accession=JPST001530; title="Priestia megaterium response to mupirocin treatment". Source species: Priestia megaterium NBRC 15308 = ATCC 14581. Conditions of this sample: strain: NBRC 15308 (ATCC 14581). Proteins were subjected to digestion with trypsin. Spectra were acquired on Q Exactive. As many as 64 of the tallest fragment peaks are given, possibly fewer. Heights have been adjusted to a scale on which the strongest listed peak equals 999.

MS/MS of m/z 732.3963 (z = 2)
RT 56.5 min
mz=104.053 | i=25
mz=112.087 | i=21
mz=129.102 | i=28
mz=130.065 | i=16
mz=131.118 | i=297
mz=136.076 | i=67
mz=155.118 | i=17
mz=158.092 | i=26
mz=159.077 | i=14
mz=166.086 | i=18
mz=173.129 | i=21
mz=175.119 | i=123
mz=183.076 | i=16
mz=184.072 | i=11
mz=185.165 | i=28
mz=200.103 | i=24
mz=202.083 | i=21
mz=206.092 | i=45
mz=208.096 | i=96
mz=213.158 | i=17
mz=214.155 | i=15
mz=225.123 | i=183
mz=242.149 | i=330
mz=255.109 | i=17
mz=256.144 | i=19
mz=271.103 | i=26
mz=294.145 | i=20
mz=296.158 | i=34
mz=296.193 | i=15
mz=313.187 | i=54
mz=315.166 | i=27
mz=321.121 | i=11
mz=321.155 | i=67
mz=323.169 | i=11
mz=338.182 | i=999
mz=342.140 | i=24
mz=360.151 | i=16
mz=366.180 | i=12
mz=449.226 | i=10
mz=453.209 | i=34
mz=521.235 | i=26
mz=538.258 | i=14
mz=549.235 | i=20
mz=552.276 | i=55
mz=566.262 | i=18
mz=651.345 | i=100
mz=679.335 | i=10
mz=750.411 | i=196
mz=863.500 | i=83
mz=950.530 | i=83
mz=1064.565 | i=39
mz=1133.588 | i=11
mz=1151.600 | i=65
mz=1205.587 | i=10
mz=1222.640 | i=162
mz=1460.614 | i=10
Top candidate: LQASNSIVVVDYR (confident)
PTMs: none | Elemental formula: C64H106N18O21 | Precursor error: +0.0 ppm | Intensity explained: 77% | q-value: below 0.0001 | From protein: Large ribosomal subunit protein uL10 (rplJ, A0A0B6ANX8) | Protein's organism: Priestia megaterium | Residues the ladder does not order: L1-Q2
Assignments:
mz=104.053 | i=25 | ann=none
mz=112.087 | i=21 | ann=imm(R-NH3)
mz=129.102 | i=28 | ann=none
mz=130.065 | i=16 | ann=none
mz=131.118 | i=297 | ann=none
mz=136.076 | i=67 | ann=imm(Y)
mz=155.118 | i=17 | ann=none
mz=158.092 | i=26 | ann=y1-NH3
mz=159.077 | i=14 | ann=int AS
mz=166.086 | i=18 | ann=none
mz=173.129 | i=21 | ann=none
mz=175.119 | i=123 | ann=y1
mz=183.076 | i=16 | ann=none
mz=184.072 | i=11 | ann=int SN-H2O
mz=185.165 | i=28 | ann=int IV-CO
mz=200.103 | i=24 | ann=int QA
mz=202.083 | i=21 | ann=int SN
mz=206.092 | i=45 | ann=none
mz=208.096 | i=96 | ann=none
mz=213.158 | i=17 | ann=int IV
mz=214.155 | i=15 | ann=a2
mz=225.123 | i=183 | ann=b2-NH3
mz=242.149 | i=330 | ann=b2
mz=255.109 | i=17 | ann=none
mz=256.144 | i=19 | ann=none
mz=271.103 | i=26 | ann=none
mz=294.145 | i=20 | ann=none
mz=296.158 | i=34 | ann=b3-NH3
mz=296.193 | i=15 | ann=none
mz=313.187 | i=54 | ann=b3
mz=315.166 | i=27 | ann=int NSI
mz=321.121 | i=11 | ann=none
mz=321.155 | i=67 | ann=y2-NH3
mz=323.169 | i=11 | ann=none
mz=338.182 | i=999 | ann=y2
mz=342.140 | i=24 | ann=none
mz=360.151 | i=16 | ann=int ASNS
mz=366.180 | i=12 | ann=none
mz=449.226 | i=10 | ann=none
mz=453.209 | i=34 | ann=y3
mz=521.235 | i=26 | ann=none
mz=538.258 | i=14 | ann=none
mz=549.235 | i=20 | ann=none
mz=552.276 | i=55 | ann=y4
mz=566.262 | i=18 | ann=none
mz=651.345 | i=100 | ann=y5
mz=679.335 | i=10 | ann=none
mz=750.411 | i=196 | ann=y6
mz=863.500 | i=83 | ann=y7
mz=950.530 | i=83 | ann=y8
mz=1064.565 | i=39 | ann=y9
mz=1133.588 | i=11 | ann=y10-H2O
mz=1151.600 | i=65 | ann=y10
mz=1205.587 | i=10 | ann=none
mz=1222.640 | i=162 | ann=y11
mz=1460.614 | i=10 | ann=none